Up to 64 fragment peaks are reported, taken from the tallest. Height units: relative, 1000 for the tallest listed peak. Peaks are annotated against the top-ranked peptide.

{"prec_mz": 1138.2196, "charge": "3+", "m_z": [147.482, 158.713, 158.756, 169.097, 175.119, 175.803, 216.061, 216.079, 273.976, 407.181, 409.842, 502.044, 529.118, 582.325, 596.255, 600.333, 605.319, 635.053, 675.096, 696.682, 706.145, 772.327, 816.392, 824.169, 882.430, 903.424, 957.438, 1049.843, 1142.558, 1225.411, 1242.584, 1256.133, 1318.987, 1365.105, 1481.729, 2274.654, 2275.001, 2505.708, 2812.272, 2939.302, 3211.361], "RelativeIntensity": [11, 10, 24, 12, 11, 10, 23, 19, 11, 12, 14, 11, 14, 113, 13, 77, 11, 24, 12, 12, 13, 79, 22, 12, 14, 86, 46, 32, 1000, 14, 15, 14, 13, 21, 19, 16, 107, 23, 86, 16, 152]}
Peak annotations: y1 (175.119), y7 (816.392), y8 (903.424), y11 (1142.558), y19²⁺ (957.438), b6 (600.333), b6-H2O (582.325), int(PA) (169.097)
Leading candidate: ALSQTVPSSGTNGVSLPADC[Carbamidomethyl]TGAVPAASPDTAAWR 60%
Neutral mass: 3411.637 Da

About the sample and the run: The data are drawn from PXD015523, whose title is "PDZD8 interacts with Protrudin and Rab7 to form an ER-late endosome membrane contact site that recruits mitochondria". The sample material stems from Homo sapiens. Protease used: trypsin. Acquisition instrument: Q Exactive Plus. Peaks come from MaxQuant's processed lists, in which most multiply charged fragments are given as 1+.